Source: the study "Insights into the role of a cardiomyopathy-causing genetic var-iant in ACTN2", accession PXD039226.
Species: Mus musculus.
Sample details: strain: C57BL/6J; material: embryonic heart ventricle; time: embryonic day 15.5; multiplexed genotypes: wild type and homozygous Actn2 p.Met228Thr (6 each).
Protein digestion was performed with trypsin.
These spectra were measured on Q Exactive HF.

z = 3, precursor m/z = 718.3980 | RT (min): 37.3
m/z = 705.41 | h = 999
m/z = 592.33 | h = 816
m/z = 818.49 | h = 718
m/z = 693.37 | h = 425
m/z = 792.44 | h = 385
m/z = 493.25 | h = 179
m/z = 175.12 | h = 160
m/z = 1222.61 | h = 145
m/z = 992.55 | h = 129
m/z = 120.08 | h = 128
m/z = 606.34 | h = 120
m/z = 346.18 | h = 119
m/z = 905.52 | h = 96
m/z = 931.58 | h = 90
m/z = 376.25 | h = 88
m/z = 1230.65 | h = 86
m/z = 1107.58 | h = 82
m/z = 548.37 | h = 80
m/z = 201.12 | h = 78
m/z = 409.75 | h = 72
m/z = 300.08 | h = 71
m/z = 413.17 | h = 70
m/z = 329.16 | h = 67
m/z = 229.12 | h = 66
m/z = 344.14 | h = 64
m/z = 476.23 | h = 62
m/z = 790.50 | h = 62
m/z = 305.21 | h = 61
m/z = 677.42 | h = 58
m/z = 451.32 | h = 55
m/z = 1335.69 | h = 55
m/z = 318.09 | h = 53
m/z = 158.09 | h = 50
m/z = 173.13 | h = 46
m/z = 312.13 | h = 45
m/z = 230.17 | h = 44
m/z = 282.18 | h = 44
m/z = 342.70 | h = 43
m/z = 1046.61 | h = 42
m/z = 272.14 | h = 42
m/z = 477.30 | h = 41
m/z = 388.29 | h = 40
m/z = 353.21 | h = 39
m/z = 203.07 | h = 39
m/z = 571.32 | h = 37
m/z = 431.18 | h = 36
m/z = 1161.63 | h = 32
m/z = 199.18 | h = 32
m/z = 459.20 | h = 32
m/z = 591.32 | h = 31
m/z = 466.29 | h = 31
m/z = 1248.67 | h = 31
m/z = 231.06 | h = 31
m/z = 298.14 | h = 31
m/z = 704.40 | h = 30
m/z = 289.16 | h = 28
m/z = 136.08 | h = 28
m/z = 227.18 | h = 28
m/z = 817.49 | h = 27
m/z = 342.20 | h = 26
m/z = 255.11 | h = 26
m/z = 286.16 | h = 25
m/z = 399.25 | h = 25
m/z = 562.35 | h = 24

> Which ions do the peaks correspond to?
120.08 is F immonium, 158.09 is y1-NH3, 173.13 is int SL-CO, 175.12 is y1, 199.18 is int LL-CO, 201.12 is int SL, 203.07 is int DS, 227.18 is int LL, 229.12 is int DL, 231.06 is int DD, 272.14 is y2-NH3, 289.16 is y2, 300.08 is int DDS-H2O, 305.21 is tag ion, 318.09 is int DDS, 329.16 is y3-NH3, 342.20 is int DLL, 344.14 is int LDD, 346.18 is y3, 376.25 is b1, 431.18 is int LDDS, 476.23 is y4-NH3, 477.30 is b2, 493.25 is y4, 592.33 is b3, 606.34 is y5, 677.42 is a4, 693.37 is y6, 705.41 is b4, 790.50 is a5, 792.44 is y7, 818.49 is b5, 905.52 is y8, 931.58 is b6, 992.55 is y9, 1046.61 is b7, 1107.58 is y10, 1161.63 is b8, 1222.61 is y11, 1230.65 is b9-H2O, 1248.67 is b9, 1335.69 is y12

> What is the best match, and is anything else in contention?
[TMTpro]-ATDLLLDDSLVSLFGNR
Confidence: 99%